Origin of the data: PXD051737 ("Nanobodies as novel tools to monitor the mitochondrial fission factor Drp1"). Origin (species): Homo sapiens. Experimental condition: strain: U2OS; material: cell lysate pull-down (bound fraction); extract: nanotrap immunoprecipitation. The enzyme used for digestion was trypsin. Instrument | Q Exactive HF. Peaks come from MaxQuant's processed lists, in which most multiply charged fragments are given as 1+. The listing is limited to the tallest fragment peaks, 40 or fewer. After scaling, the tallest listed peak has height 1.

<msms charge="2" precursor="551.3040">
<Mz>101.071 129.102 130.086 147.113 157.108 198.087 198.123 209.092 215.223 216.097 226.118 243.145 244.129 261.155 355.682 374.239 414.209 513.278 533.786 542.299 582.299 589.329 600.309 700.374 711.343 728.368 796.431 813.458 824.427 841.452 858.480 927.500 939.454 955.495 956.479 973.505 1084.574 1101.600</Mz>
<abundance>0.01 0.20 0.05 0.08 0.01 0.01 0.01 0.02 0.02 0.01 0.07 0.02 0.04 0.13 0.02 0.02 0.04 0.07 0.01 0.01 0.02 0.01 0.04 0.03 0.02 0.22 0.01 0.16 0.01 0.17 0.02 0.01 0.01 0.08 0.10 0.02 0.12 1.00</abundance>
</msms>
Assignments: {"y1 +K": 147.113, "y2 +N": 261.155, "y3 +L": 374.239, "y5 +SQ": 589.329, "b3 +RQE": 414.209, "b4 +V": 513.278, "b5 +S": 600.309, "b6 +Q": 728.368, "b7 +L": 841.452, "b8 +N": 955.495, "y1-H2O": 129.102, "y1-NH3": 130.086, "y2-H2O": 243.145, "y2-NH3": 244.129, "b5-H2O": 582.299, "b6-NH3": 711.343, "b6-H2O^2+": 355.682, "b7-NH3": 824.427, "a6": 700.374, "a7": 813.458, "a8": 927.500, "prec-H2O^2+": 542.299, "prec": 1101.600, "Q immonium": 101.071}
Candidates:
1. RQEVSQLNK (confident, 99%)
Calculated mass: 1100.5938 Da | Error: -0.3 ppm | Bonds covered: 6 of 8 | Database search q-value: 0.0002 | Protein: Kinesin-like protein KIF15 (KIF15, Q9NS87) | Residues: 642-650 | Measured neutral mass: 1100.593 Da | Order not shown by the fragments: R1-E3